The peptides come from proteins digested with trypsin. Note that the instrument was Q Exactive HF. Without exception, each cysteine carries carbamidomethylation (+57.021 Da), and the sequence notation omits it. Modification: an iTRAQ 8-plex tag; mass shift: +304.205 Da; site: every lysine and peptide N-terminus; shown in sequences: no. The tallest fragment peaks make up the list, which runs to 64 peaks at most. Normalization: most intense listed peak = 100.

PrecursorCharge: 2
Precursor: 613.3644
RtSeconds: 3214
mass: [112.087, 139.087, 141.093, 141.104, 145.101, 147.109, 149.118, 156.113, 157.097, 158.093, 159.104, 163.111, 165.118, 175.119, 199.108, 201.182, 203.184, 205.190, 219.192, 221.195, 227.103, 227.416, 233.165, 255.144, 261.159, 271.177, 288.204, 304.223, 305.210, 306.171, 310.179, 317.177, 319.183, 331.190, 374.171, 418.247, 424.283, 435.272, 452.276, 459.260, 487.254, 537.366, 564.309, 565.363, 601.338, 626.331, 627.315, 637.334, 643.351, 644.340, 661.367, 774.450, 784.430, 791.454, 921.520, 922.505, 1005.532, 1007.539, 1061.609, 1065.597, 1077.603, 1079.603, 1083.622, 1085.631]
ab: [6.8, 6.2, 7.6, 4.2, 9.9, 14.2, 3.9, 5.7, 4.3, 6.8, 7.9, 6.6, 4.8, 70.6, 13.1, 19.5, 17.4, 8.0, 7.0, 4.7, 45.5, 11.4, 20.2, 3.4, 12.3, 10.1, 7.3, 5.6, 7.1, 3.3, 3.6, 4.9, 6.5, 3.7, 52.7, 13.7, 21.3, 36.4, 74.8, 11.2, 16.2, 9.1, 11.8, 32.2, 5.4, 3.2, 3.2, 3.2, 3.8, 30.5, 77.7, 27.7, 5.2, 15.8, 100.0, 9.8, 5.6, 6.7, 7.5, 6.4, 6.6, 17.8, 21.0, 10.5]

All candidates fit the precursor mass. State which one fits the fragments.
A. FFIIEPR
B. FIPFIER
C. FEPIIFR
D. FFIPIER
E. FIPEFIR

Answer: E

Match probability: 99%
Ion assignments: imm R-NH3 112.09, y1-NH3 158.09, y1 175.12, int. PE-CO 199.11, int. PE 227.10, int. FI-CO 233.17, int. FI 261.16, y2-NH3 271.18, y2 288.20, tag ion 305.21, y5++ 331.19, int. PEF 374.17, y3-NH3 418.25, a1 424.28, y3 435.27, b1 452.28, int. IPEF 487.25, a2 537.37, y4 564.31, b2 565.36, y5-H2O 643.35, y5-NH3 644.34, y5 661.37, y6 774.45, b4 791.45